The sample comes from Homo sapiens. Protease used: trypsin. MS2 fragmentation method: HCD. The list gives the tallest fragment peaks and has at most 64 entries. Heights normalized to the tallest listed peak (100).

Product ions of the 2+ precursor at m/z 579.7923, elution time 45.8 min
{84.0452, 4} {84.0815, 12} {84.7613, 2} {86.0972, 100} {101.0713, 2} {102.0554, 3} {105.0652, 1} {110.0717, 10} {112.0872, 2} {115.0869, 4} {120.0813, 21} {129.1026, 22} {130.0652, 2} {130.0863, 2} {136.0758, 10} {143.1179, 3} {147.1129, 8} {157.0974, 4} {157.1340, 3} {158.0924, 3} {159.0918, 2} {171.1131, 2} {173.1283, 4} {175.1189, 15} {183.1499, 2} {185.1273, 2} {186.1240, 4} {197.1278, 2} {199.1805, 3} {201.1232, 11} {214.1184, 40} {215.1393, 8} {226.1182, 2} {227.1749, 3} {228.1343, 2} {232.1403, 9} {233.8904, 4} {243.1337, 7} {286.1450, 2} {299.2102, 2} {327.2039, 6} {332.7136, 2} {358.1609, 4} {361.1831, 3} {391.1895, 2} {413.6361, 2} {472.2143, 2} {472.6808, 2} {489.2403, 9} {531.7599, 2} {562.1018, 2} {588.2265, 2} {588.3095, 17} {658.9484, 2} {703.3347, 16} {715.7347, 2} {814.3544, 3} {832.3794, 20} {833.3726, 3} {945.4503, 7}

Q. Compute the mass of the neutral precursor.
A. In daltons, 1157.570, from (m/z − 1.00728) × 2.

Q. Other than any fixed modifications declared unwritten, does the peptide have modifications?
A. Yep: carbamylation on the N-terminus.

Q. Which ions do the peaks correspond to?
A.
175.1189: y1 +R
232.1403: y2 +G
361.1831: y3 +E
489.2403: y4 +Q
588.3095: y5 +V
703.3347: y6 +D
832.3794: y7 +E
214.1184: b2 +[Carbamyl]-GL
327.2039: b3 +L
158.0924: y1-NH3
472.2143: y4-NH3
286.1450: y5-NH3++
186.1240: a2
299.2102: a3
199.1805: LL-CO internal
215.1393: LE-CO internal
227.1749: LL internal
228.1343: VQ internal
243.1337: LE internal
358.1609: LED internal
84.0452: Imm-E-H2O
86.0972: Imm-L/I
101.0713: Imm-Q
102.0554: Imm-E
112.0872: Imm-R-NH3

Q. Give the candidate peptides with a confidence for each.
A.
1. [Carbamyl]-GLLEDVQEGR | very high

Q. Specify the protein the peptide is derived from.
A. Epiplakin (EPPK1, P58107), residues 1160 to 1169.